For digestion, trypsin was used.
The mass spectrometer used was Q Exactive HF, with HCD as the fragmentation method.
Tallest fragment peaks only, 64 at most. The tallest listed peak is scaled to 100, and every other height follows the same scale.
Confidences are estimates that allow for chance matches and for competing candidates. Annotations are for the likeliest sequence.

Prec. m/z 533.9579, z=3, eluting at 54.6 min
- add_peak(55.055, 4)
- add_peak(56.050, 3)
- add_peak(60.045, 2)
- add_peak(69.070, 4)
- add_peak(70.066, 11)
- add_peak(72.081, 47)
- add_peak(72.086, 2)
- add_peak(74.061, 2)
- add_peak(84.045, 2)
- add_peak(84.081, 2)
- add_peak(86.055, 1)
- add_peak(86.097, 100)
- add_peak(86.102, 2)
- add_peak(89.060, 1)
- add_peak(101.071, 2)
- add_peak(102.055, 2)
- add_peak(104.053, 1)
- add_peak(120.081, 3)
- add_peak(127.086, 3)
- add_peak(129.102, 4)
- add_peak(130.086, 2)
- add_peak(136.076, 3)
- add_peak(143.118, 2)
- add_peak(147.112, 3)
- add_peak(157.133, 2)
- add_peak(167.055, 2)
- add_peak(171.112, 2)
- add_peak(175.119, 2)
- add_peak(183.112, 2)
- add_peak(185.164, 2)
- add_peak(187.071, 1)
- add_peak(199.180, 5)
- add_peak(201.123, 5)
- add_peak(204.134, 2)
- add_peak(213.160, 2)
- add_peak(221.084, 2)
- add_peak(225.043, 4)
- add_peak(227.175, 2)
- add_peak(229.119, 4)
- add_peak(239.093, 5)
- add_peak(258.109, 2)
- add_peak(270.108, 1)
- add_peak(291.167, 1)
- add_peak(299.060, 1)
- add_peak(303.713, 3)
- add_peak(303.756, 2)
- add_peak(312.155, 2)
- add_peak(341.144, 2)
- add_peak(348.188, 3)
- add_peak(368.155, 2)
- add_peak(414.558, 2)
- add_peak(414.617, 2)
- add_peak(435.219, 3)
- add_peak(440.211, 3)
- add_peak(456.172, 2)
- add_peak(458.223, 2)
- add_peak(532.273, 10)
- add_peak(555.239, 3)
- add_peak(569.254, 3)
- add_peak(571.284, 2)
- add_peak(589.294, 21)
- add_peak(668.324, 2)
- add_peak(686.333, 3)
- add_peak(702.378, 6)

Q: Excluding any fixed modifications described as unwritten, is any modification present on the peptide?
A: Modifications to report: none.

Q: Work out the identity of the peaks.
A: 147.11 is y_1 +K, 74.06 is y_1 2+, 204.13 is y_2 +G, 291.17 is y_3 +S, 348.19 is y_4 +G, 435.22 is y_5 +S, 532.27 is y_6 +P, 589.29 is y_7 +G, 702.38 is y_8 +I, 229.12 is b_2 +ID, 686.33 is b_7, 129.10 is y_1-H2O, 130.09 is y_1-NH3, 571.28 is y_7-H2O, 569.25 is b_6-H2O, 668.32 is b_7-H2O, 201.12 is a_2, 143.12 is IG-CO internal, 171.11 is IG internal, 185.16 is VL-CO internal, 187.07 is DA internal, 199.18 is LI-CO internal, 213.16 is VL internal, 227.18 is LI internal, 258.11 is AGE internal, 60.05 is imm. S, 70.07 is imm. P, 72.08 is imm. V, 84.05 is imm. E-H2O, 84.08 is imm. K-NH3, 86.10 is imm. L/I, 102.06 is imm. E

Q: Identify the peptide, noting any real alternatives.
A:
1. IDAGETVVLIGPSGSGK (confidence 0.99)

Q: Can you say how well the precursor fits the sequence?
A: The m/z calculates to 533.9578, so the error is +0.2 ppm.

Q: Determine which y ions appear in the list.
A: y1, y2, y3, y4, y5, y6, y7 and y8.

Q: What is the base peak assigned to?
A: m/z 86.097 is due to imm. L/I, that is, the immonium ion of leucine or isoleucine.